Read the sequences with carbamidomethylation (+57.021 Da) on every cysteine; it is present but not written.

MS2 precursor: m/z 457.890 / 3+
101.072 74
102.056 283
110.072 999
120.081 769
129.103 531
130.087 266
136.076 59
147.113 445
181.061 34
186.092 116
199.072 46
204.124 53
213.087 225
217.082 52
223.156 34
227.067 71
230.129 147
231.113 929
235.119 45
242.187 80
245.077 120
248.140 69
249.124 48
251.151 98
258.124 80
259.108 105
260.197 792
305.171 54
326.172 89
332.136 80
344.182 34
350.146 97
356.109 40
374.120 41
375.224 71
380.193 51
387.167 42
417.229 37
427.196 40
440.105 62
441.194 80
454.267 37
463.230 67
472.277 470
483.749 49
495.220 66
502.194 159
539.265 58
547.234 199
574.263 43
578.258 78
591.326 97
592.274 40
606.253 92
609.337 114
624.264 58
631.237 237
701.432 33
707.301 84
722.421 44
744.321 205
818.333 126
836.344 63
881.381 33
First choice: QFEDELHPDLK with an M+1 precursor
P(correct): 90%
Molecular formula: C61H91N15O21 | Calculated mass: 1369.6514 Da | Explained intensity: 77% | Bonds covered: 7 of 10 | Species: Homo sapiens
Identified fragments: 101.072 -> a(1); 102.056 -> Imm-E; 110.072 -> Imm-H; 120.081 -> Imm-F; 129.103 -> y(1)-H2O; 130.087 -> y(1)-NH3; 147.113 -> y(1); 213.087 -> internal-PD; 217.082 -> internal-ED-CO; 223.156 -> internal-LH-CO; 227.067 -> internal-ED-H2O; 235.119 -> internal-HP; 242.187 -> y(2)-H2O; 245.077 -> internal-ED; 248.140 -> a(2); 251.151 -> internal-LH; 258.124 -> b(2)-H2O; 259.108 -> b(2)-NH3; 260.197 -> y(2); 305.171 -> y(5)(2+); 326.172 -> internal-PDL; 350.146 -> internal-HPD; 356.109 -> internal-EDE-H2O; 374.120 -> internal-EDE; 375.224 -> y(3); 380.193 -> internal-ELH; 387.167 -> b(3)-H2O; 417.229 -> y(7)-H2O(2+); 441.194 -> b(7)-H2O(2+); 454.267 -> y(4)-H2O; 463.230 -> internal-LHPD; 472.277 -> y(4); 483.749 -> y(8)(2+); 495.220 -> internal-DELH; 502.194 -> b(4)-H2O; 539.265 -> y(9)-H2O(2+); 547.234 -> b(9)-H2O(2+); 591.326 -> y(5)-H2O; 609.337 -> y(5); 631.237 -> b(5)-H2O; 722.421 -> y(6); 744.321 -> b(6)-H2O; 881.381 -> b(7)-H2O

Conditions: Sample from Homo sapiens. Conditions of this sample: strain: HEK293; material: cells; method: SILAC labelling; fraction: 06. Peptides were produced with trypsin as the protease. Fragment ions were generated by HCD.